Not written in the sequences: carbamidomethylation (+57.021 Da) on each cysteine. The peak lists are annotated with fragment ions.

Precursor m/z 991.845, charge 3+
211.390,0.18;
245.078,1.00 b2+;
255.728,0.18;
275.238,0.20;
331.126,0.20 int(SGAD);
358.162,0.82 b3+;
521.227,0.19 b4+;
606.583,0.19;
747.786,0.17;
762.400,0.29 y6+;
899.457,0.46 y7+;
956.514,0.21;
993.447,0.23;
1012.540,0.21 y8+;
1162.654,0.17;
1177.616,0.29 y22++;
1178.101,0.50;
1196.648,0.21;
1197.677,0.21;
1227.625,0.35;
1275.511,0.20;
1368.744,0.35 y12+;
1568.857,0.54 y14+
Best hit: DEIYVSGADIENVSLTAALIHQSVLCR
Assignment confidence: 90%
Mods: only the fixed ones
Elemental formula: C128H209N35O44S
Theoretical neutral mass: 2972.4913 Da
Explained intensity: 59%
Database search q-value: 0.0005
Residues whose order the peaks leave open: D1-E2, S6-V13, S14-L15, T16-L19, Q22-R27

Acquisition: The sample: organism: Plasmodium falciparum; strain: NF54; extract: streptavidin pull-down of biotinylated proteins; method: nanoLC-MS/MS Orbitrap Exploris 480 DDA positive mode. Protease for the digest: trypsin. Fragmented using HCD.